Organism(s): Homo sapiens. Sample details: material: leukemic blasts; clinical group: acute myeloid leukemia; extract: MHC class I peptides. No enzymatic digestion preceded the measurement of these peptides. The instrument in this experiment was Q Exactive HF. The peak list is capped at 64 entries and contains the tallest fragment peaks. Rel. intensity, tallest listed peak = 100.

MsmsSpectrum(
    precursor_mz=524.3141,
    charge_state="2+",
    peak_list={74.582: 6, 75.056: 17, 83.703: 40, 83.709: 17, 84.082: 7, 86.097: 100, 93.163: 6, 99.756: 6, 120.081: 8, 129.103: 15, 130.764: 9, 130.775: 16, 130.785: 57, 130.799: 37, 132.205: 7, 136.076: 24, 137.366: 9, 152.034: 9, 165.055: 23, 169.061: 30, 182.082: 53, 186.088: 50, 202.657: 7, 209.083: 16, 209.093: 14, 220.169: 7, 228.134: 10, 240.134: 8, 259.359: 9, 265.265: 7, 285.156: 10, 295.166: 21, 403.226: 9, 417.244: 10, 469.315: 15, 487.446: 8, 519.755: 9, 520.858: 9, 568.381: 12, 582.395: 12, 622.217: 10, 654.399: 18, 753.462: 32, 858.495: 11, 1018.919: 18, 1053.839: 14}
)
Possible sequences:
#1 GQVQKIVLY (secure)
PTMs: none | Molecular formula: C49H82N12O13 | Matched intensity: 44% | Species: Homo sapiens | Observed mass: 1046.614 Da
Peaks accounted for: 182.082 y1 | 295.166 y2 | 186.088 b2 | 285.156 b3 | 654.399 b6 | 753.462 b7 | 169.061 b2-NH3 | 228.134 int. QV | 469.315 int. VQKI | 84.082 imm(K-NH3) | 86.097 imm(L/I) | 136.076 imm(Y)